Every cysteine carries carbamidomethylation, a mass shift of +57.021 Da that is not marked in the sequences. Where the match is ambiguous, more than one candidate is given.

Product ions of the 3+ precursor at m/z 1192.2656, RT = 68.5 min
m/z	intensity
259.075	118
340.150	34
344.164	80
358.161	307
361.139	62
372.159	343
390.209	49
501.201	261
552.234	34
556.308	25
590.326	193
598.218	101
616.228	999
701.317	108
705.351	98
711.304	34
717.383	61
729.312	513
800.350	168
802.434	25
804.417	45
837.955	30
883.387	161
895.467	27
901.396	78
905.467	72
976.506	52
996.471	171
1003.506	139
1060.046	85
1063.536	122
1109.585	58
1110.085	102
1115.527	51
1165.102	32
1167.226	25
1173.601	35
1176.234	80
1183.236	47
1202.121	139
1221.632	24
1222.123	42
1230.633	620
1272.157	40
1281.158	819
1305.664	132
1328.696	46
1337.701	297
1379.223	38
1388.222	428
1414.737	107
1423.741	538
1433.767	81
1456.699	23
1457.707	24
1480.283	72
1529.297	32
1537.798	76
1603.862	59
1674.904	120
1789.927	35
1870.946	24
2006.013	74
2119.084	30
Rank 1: (pyro)-QM(ox)LEDIATLTGGQVISEDAGLKLESATVDSLGSAR (99%)
Mods: cyclisation to pyroglutamate on the N-terminus and oxidation on M2; Elemental formula: C150H252N40O58S; Calculated mass: 3573.7720 Da; Matched intensity: 97%; Protein: Chaperonin GroEL 1 (groEL1, Q05972); Protein positions: 286-320; Measured neutral mass: 3573.775 Da
Ion assignments: 259.075 -> b2 | 340.150 -> int. LED-H2O | 344.164 -> a3 | 358.161 -> int. LED | 372.159 -> b3 | 390.209 -> y4 | 501.201 -> b4 | 552.234 -> b5-CH4SO | 590.326 -> y6 | 598.218 -> b5-H2O | 616.228 -> b5 | 701.317 -> a6 | 705.351 -> y7 | 711.304 -> b6-H2O | 717.383 -> y14++ | 729.312 -> b6 | 800.350 -> b7 | 802.434 -> y16++ | 804.417 -> y8 | 837.955 -> y17++ | 883.387 -> b8-H2O | 895.467 -> y18++ | 901.396 -> b8 | 905.467 -> y9 | 976.506 -> y10 | 996.471 -> b9-H2O | 1003.506 -> y20++ | 1060.046 -> y21++ | 1063.536 -> y11 | 1109.585 -> y22++ | 1110.085 -> y22++ iso1 | 1115.527 -> b10 | 1165.102 -> y23-NH3++ | 1173.601 -> y23++ | 1202.121 -> y24++ | 1221.632 -> y25-H2O++ | 1222.123 -> y25-NH3++ | 1230.633 -> y25++ | 1272.157 -> y26-H2O++ | 1281.158 -> y26++ | 1305.664 -> y13 | 1328.696 -> y27-H2O++ | 1337.701 -> y27++ | 1379.223 -> y28-H2O++ | 1388.222 -> y28++ | 1414.737 -> y29-H2O++ | 1423.741 -> y29++ | 1433.767 -> y14 | 1456.699 -> b14 | 1457.707 -> b14 iso1 | 1480.283 -> y30++ | 1537.798 -> y31++ | 1603.862 -> y16 | 1674.904 -> y17 | 1789.927 -> y18 | 2006.013 -> y20 | 2119.084 -> y21

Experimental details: This sample is of Synechocystis sp. PCC 6803 substr. GT-I origin. Conditions of this sample: strain: PCC 6803 substrain GT-I; material: cells; medium: BG-11; setting: turbidostat photobioreactor, artificial day-night light regime, 7% CO2. Protein digestion was performed with trypsin. Mass spectrometer: Q Exactive HF. Fragmentation method: HCD.